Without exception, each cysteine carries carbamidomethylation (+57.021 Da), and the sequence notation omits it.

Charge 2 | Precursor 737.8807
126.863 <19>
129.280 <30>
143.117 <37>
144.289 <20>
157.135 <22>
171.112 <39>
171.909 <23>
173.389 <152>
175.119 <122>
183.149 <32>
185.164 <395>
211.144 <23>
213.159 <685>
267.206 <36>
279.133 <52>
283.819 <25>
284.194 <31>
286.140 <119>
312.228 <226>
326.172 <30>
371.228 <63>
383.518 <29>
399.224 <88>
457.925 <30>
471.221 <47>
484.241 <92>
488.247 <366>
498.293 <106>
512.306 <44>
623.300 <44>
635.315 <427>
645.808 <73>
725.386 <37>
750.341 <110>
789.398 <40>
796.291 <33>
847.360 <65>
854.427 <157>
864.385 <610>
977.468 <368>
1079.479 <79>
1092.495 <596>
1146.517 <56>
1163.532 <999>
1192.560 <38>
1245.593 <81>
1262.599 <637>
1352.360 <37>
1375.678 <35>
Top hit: VLVADINDFPTDR
Conf.: high, 99%
Mods: none; Error: +0.3 ppm; Source protein: Kynureninase (kynU, A0A0D8FX77); Species: Ferrimicrobium acidiphilum; Precursor neutral mass: 1473.747 Da
Explained peaks: y1 at 175.119, y4 at 488.247, y5 at 635.315, y6 at 750.341, y7 at 864.385, y8 at 977.468, y9 at 1092.495, y10 at 1163.532, y11 at 1262.599, y12 at 1375.678, b2 at 213.159, b3 at 312.228, b5 at 498.293, y4-17 at 471.221, y7-17 at 847.360, a2 at 185.164, internal-VA-28 at 143.117, internal-VA at 171.112, internal-LVA at 284.194, internal-VAD at 286.140, internal-LVAD at 399.224
Probable co-eluting peptide: SKELTTEIDNNIEQISSYK (3+), giving y4 at 484.241, y6 at 725.386, b7 at 789.398, y7 at 854.427, b11 at 1245.593

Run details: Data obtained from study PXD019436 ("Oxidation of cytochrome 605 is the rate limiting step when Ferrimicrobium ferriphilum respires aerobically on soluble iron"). The sample originates from Ferrimicrobium acidiphilum DSM 19497. Recorded for this sample: run type: fraction series; strain: DSM 19497; material: cells; fraction: basic reverse phase fraction 08. The protein sample was treated with trypsin for digestion. Instrument = Orbitrap Fusion; fragmentation = HCD.